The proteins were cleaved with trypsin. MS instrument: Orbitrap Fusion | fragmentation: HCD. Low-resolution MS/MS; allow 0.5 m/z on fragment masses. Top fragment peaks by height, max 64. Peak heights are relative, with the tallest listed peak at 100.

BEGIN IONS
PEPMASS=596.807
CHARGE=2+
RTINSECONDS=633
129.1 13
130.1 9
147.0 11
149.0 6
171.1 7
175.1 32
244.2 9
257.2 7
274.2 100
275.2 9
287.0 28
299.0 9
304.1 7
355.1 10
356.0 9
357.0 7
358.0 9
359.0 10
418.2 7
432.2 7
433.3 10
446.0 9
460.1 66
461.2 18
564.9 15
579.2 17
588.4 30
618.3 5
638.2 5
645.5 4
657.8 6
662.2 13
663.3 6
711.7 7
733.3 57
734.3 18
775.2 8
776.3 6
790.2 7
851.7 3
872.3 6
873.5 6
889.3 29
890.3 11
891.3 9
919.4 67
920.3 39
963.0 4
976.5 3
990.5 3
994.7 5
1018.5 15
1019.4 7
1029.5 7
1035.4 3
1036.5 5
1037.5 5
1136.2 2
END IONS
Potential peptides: {"FRNLSDGEVR": "secure"}
Mods: none
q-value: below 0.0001
Order taken from the database: F1-R2
Fragment matches: 175.1 [y1] | 257.2 [y2-NH3] | 274.2 [y2] | 287.0 [b2-NH3] | 304.1 [b2] | 418.2 [b3] | 460.1 [y4] | 461.2 [y4 isotope] | 618.3 [b5] | 662.2 [y6] | 663.3 [y6 isotope] | 733.3 [b6] | 734.3 [b6 isotope] | 775.2 [y7] | 790.2 [b7] | 872.3 [y8-NH3] | 889.3 [y8] | 890.3 [y8 isotope] | 919.4 [b8] | 920.3 [b8 isotope] | 990.5 [a9] | 1018.5 [b9] | 1019.4 [b9 isotope]